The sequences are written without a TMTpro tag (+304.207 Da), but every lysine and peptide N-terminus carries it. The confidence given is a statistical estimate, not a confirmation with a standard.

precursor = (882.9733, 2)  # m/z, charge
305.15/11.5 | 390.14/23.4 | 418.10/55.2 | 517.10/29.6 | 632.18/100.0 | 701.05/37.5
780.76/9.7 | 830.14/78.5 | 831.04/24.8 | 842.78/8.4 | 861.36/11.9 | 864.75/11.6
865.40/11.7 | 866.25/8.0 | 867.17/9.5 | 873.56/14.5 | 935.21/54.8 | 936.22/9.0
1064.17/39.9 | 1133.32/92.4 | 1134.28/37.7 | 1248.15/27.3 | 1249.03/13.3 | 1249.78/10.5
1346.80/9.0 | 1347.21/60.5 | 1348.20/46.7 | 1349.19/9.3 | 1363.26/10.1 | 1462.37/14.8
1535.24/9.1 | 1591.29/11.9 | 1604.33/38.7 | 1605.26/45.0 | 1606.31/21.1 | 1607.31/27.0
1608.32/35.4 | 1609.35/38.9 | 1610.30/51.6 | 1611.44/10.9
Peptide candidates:
1. IVDTSDEWIVQR (prob. 99%)
Modified residues: only the fixed ones; Calculated mass: 1763.9379 Da; Precursor error: -3.3 ppm; Explained intensity: 66%; Bonds covered: 7 of 11; Observed mass: 1763.932 Da; Residues whose order the peaks leave open: T4-D6, W8-I9, Q11-R12
Peak annotations:
305.15/11.5 <none> | 390.14/23.4 <a1> | 418.10/55.2 <b1> | 517.10/29.6 <b2> | 632.18/100.0 <b3> | 701.05/37.5 <y5>
780.76/9.7 <none> | 830.14/78.5 <y6> | 831.04/24.8 <y6 isotope> | 842.78/8.4 <none> | 861.36/11.9 <none> | 864.75/11.6 <none>
865.40/11.7 <none> | 866.25/8.0 <none> | 867.17/9.5 <none> | 873.56/14.5 <parent-H2O²⁺> | 935.21/54.8 <b6> | 936.22/9.0 <b6 isotope>
1064.17/39.9 <b7> | 1133.32/92.4 <y9> | 1134.28/37.7 <y9 isotope> | 1248.15/27.3 <y10> | 1249.03/13.3 <y10 isotope> | 1249.78/10.5 <none>
1346.80/9.0 <none> | 1347.21/60.5 <y11> | 1348.20/46.7 <y11 isotope> | 1349.19/9.3 <none> | 1363.26/10.1 <b9> | 1462.37/14.8 <b10>
1535.24/9.1 <none> | 1591.29/11.9 <none> | 1604.33/38.7 <none> | 1605.26/45.0 <none> | 1606.31/21.1 <none> | 1607.31/27.0 <none>
1608.32/35.4 <none> | 1609.35/38.9 <none> | 1610.30/51.6 <none> | 1611.44/10.9 <none>

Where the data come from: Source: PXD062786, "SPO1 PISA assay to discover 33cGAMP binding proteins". Sample organism: Bacillus phage SPO1. Conditions of this sample: material: phage-infected cell lysate; extract: soluble protein after heat treatment (PISA); multiplexed conditions: buffer control, 3′3′-cGAMP 200 µM, 3′3′-cGG 200 µM; heat gradient 48–58 °C. The peptides result from digestion with trypsin. These are CID spectra acquired on Orbitrap Eclipse. Fragment m/z values are accurate only to about 0.5.